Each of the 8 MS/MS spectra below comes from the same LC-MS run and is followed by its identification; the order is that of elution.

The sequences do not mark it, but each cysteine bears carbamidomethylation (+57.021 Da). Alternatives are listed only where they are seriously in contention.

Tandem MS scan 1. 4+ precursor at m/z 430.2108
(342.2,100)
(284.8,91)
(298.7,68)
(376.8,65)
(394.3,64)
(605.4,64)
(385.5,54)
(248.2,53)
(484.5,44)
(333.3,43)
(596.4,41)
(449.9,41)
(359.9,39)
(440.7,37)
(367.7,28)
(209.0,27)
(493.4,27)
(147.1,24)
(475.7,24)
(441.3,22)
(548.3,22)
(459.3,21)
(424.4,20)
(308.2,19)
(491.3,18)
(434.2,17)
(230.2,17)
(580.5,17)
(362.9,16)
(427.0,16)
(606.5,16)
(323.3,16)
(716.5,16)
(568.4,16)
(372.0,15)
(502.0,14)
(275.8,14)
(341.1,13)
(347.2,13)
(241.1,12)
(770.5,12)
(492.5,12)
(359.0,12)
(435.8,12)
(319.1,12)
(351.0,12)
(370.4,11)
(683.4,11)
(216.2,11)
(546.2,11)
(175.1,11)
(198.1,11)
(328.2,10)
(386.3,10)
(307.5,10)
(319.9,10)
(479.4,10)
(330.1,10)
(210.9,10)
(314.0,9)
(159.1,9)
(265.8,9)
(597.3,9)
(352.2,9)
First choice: GRASSHSSQSQGGGSVTK, probability 0.99
Modifications: none | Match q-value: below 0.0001 | Protein: Prelamin-A/C (Lmna, P48678) | Stretches of unproven order: G1-S5, Q9-S10
Peak labels:
ion	m/z
y1	147.1
y2-H2O or b5^2+	230.2
y2	248.2
b6^2+	298.7
b7^2+	342.2
y3	347.2
y4	434.2
b9-H2O^2+	440.7
b9^2+ or y14^3+	449.9
b5	459.3
y5	491.3
b10^2+	493.4
y6	548.3
b6	596.4
b6 isotope	597.3
y7	605.4
y7 isotope	606.5
b7	683.4
b8	770.5

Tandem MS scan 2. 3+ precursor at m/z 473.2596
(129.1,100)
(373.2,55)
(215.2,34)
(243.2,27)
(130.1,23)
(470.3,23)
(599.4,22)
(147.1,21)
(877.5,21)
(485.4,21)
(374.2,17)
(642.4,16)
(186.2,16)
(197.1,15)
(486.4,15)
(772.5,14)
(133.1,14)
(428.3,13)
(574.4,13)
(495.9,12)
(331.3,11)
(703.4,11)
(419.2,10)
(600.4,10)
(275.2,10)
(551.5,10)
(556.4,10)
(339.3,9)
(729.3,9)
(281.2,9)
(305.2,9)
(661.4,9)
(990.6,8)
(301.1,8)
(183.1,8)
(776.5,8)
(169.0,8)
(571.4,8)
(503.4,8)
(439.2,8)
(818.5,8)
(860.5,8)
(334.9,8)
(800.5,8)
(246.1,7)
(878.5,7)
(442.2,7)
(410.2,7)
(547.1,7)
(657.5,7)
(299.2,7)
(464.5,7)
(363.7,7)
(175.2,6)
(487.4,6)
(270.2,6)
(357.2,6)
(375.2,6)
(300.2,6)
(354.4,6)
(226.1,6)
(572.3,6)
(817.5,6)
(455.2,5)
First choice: GKLEITDNKNSAK, probability 0.99
Modifications: none | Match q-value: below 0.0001 | Stretches of unproven order: G1-K2, N8-K9, S11-A12
Peak labels:
ion	m/z
y1-H2O	129.1
y1	147.1
b2-NH3	169.0
b2	186.2
b3-H2O	281.2
b3	299.2
y3	305.2
y6^2+	331.3
b4-H2O	410.2
y4	419.2
b4	428.3
y8^2+	439.2
y9^2+	495.9
y10-H2O^2+	551.5
b6	642.4
y6	661.4
y7	776.5
y8	877.5
y8 isotope	878.5
y9	990.6

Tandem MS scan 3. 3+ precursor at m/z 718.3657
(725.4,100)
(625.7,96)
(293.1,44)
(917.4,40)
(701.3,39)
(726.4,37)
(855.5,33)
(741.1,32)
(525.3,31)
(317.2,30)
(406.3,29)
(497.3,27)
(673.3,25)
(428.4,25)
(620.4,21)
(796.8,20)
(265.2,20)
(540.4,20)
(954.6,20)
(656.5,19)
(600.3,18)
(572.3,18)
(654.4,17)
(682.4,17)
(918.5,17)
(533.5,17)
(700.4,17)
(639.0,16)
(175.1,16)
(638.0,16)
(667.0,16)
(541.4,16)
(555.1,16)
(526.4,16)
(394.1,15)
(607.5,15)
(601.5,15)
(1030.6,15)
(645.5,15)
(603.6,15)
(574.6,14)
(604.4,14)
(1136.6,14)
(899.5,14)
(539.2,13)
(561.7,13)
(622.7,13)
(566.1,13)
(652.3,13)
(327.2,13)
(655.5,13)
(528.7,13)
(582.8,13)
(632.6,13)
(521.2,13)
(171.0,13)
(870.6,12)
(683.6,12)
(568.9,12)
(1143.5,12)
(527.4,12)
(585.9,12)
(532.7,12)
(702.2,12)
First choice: SDGGVKEPQTTVVHNATDGIK, probability 0.90
Modifications: none | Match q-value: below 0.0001 | Protein: Isoform 3 of Calcium/calmodulin-dependent protein kinase type II subunit gamma (Camk2g, Q923T9-3) | Stretches of unproven order: S1-E7, P8-V12, H14-N15, T17-K21
Peak labels:
ion	m/z
a2	175.1
b4 or y3	317.2
y8^2+	428.4
y5	533.5
b12^2+	600.3
y6	604.4
b7	673.3
y14^2+	741.1
y8	855.5
y9	954.6

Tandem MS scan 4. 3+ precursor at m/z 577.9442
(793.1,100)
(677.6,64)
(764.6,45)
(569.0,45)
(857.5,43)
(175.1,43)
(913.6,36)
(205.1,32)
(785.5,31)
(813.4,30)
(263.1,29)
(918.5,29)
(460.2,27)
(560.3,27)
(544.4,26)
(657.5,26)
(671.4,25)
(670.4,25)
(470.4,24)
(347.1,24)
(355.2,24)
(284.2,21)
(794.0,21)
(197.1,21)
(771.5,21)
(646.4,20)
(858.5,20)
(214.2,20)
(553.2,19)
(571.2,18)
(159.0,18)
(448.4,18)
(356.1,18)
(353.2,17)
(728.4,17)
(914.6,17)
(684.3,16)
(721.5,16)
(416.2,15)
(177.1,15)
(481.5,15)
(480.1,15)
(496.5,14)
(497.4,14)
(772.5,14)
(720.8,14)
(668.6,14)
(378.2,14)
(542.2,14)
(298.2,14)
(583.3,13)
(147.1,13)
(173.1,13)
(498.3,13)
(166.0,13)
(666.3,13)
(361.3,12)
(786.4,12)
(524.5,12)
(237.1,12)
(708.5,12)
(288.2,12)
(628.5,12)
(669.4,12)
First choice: FGSSPQRDPNWIGDR, probability 0.99
Modifications: none | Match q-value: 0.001 | Protein: Protein CASC3 (Casc3, Q8K3W3) | Stretches of unproven order: P5-D8, P9-N10, G13-D14
Peak labels:
ion	m/z
Imm-W	159.0
y1	175.1
a2	177.1
b2	205.1
y3	347.1
y4	460.2
y5	646.4
y11^2+	677.6
y12^2+	720.8
y13^2+	764.6
y14^2+	793.1
y7	857.5
y7 isotope	858.5

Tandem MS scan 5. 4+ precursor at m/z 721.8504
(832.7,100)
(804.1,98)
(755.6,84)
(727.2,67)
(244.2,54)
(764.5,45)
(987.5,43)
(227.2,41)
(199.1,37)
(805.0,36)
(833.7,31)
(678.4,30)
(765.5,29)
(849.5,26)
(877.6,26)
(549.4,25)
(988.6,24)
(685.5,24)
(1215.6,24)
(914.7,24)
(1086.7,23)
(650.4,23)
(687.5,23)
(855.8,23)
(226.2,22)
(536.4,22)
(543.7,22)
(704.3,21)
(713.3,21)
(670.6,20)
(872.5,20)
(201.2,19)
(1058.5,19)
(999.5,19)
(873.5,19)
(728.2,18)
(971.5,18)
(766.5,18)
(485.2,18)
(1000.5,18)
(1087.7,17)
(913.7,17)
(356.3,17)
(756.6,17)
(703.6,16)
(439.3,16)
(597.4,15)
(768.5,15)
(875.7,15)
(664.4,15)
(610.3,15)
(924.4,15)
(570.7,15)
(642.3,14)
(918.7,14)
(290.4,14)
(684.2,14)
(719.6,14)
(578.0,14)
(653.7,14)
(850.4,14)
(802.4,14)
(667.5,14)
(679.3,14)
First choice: KEKEANDENYGPGPSLRPPNVACWR, probability 0.90
Modifications: only the fixed ones | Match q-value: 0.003 | Protein: Protein PRRC2C (Prrc2c, Q3TLH4) | Stretches of unproven order: K1-N9, S15-R17, P18-R25
Peak labels:
ion	m/z
y12^3+	485.2
y14^3+	536.4
y11^2+	678.4
y12^2+	727.2
y13^2+	755.6
y14^2+	804.1
y15^2+	832.7
y8	999.5
b9	1058.5

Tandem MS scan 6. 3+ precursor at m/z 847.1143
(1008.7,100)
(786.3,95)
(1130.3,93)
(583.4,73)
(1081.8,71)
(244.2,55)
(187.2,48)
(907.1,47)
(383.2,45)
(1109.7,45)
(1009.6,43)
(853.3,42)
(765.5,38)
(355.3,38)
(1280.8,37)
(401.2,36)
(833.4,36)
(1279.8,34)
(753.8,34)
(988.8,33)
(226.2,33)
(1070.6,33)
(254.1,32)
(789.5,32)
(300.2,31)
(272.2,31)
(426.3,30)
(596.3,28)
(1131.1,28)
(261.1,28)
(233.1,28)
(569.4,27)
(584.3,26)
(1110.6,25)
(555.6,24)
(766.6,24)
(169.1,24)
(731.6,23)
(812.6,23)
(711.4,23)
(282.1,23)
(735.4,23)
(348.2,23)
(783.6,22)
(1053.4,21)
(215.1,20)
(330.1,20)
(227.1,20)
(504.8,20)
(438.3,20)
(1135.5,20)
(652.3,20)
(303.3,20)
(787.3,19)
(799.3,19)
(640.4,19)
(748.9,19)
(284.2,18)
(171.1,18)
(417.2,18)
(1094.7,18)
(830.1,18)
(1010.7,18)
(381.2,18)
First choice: EGLTPYSSPQEAGITPVTKPELPK, probability 0.90
Modifications: none | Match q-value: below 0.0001 | Protein: SH3 domain-containing protein 19 (Sh3d19, Q91X43) | Stretches of unproven order: E1-G2, P5-S8, P9-A12, G13-I14, P16-V17, P20-L22, P23-K24
Peak labels:
ion	m/z
b2-H2O	169.1
b2	187.2
y2-H2O	226.2
y2	244.2
a3	272.2
b3-H2O	282.1
b3	300.2
b4-H2O	383.2
b4	401.2
y9^2+	504.8
y10^2+	555.6
y16^3+	569.4
y5	583.4
y5 isotope	584.3
y12^2+	640.4
y6	711.4
y14-H2O^2+	731.6
y7	812.6
y16^2+	853.3
y9	1008.7
y9 isotope	1009.6
y10	1109.7
y10 isotope	1110.6
y12	1279.8

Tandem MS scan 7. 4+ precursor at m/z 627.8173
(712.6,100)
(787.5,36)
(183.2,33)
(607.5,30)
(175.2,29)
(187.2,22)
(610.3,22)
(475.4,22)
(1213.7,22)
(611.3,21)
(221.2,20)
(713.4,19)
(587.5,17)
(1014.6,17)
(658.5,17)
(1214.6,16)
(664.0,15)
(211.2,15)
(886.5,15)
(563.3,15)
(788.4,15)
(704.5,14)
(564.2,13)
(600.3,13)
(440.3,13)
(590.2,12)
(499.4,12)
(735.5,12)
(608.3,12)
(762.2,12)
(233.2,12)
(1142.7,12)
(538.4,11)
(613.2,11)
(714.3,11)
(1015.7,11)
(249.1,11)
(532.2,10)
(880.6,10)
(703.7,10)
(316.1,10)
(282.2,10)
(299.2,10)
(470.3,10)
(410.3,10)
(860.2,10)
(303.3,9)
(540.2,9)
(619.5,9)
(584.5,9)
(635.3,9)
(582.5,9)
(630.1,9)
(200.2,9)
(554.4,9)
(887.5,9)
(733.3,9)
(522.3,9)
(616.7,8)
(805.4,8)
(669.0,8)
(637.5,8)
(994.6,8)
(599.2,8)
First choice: TFDEAASTYVPIAQQVEAFHKR, probability 0.99
Modifications: none | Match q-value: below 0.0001 | Protein: Targeting protein for Xklp2 (Tpx2, A2APB8) | Stretches of unproven order: T1-F2, D3-A6, S7-Y9
Peak labels:
ion	m/z
y1	175.2
a2	221.2
b2	249.1
y2	303.3
y3	440.3
y4	587.5
y10^2+	607.5
b6	635.3
y5	658.5
y11^2+	664.0
y12^2+	712.6
y13^2+	762.2
y6	787.5
y6 isotope	788.4
y7	886.5
y7 isotope	887.5
y8	1014.6
y8 isotope	1015.7
y9	1142.7
y10	1213.7
y10 isotope	1214.6

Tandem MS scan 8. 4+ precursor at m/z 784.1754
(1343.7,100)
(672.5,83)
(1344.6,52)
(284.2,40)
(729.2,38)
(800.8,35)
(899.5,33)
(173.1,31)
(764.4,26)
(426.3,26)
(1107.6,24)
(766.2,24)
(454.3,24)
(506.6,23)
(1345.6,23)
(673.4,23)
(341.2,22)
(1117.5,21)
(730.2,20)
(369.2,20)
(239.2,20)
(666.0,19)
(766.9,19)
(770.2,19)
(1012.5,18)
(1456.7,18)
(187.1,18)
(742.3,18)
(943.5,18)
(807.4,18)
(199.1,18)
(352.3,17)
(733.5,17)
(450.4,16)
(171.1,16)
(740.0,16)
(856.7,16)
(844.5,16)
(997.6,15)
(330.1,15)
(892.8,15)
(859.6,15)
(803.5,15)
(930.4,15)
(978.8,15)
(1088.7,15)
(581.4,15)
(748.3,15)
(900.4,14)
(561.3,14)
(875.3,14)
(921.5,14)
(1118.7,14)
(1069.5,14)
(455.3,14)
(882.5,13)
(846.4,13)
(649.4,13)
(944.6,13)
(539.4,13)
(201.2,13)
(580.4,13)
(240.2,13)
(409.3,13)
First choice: LGLLGLPAPKNDFEIVLPENAEKELEER, probability 0.90
Modifications: none | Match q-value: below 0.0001 | Protein: Cell division cycle 5-like protein (Cdc5l, Q6A068) | Stretches of unproven order: L1-G2, L4-G5, P7-A8, P9-F13, I15-V16, P18-E19, N20-E22, K23-R28
Peak labels:
ion	m/z
b2	171.1
b3	284.2
a5	426.3
b5	454.3
a6	539.4
y11^2+	672.5
y12^2+	729.2
b14^2+	733.5
y20^3+	800.8
y6	803.5
y22^3+	856.7
y15^2+	899.5
b10-NH3	943.5
y9	1117.5
y9 isotope	1118.7
y11	1343.7
y11 isotope	1344.6
y12	1456.7

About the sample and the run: Sample source (organism): Mus musculus. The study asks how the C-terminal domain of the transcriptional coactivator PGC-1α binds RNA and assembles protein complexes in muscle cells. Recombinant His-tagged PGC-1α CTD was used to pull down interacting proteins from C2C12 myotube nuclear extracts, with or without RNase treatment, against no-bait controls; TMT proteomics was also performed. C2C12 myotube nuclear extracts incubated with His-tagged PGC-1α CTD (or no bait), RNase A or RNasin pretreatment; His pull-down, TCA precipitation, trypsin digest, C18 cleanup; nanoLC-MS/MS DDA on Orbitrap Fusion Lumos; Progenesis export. The proteins underwent trypsin digestion. MS2 resolution: low (0.5 m/z tolerance).